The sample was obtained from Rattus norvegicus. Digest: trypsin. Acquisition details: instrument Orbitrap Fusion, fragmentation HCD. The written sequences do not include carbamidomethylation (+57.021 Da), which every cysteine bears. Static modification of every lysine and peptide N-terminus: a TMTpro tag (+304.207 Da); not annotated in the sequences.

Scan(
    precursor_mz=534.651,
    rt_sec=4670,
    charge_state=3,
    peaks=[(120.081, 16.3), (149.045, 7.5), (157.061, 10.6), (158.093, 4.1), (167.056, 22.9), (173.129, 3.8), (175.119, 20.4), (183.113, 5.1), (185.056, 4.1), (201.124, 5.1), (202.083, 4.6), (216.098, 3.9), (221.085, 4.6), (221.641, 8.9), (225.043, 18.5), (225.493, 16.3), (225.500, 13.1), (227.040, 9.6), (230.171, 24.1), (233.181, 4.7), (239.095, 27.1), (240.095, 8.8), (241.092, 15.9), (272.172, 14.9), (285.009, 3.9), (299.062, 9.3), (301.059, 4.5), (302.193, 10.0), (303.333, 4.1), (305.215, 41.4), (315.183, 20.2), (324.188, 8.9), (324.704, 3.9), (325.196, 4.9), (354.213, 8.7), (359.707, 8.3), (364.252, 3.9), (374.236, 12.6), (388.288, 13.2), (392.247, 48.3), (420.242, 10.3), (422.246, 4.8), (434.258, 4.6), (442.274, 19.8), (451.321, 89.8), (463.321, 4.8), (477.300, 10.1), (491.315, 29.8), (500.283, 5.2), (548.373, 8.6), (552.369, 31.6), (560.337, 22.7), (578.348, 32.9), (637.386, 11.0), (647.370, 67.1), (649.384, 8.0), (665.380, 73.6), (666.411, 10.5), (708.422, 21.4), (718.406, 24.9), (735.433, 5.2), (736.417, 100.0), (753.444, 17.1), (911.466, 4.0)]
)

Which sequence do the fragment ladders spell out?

The precursor has m/z 534.651 and charge 3+, which gives a neutral mass of 1600.931 Da.

In the y series, reading runs from the C-terminus and begins at water plus a proton (19.018):
y1 451.321: +432.303 = K(+304.21)
y2 552.369: +101.048 = T
y3 666.411: +114.042 = N
y4 753.444: +87.033 = S
From the last y ion to the intact peptide (MH+): 848.49 = a gap of unknown composition

We read the b series from the N-terminus, starting from a proton (1.007):
b1 392.247: +391.240 = S with the terminal +304.21
b2 491.315: +99.068 = V
b3 578.348: +87.033 = S
b4 665.380: +87.032 = S
b5 736.417: +71.037 = A

From b 736.417, y 753.444 and the neutral mass: 113.08 = L/I

The spectrum is assigned to SVSSALSNTK, calculated mass 1600.928 Da. Note that the steps do not separate L from I.

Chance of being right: 99%
Explained peaks: 736.417: b5 | 451.321: y1 | 665.380: b4 | 647.370: b4-H2O | 392.247: b1 | 305.215: intact tag | 578.348: b3 | 552.369: y2 | 491.315: b2 | 718.406: b5-H2O | 560.337: b3-H2O | 708.422: a5 | 753.444: y4 | 637.386: a4 | 666.411: y3 | 649.384: y3-NH3 | 735.433: y4-H2O | 201.124: LS internal | 183.113: LS-H2O internal | 325.196: y3-NH3 2+ | 463.321: a2 | 202.083: SN internal | 216.098: NT internal | 324.704: y3-H2O 2+ | 364.252: a1 | 173.129: LS-CO internal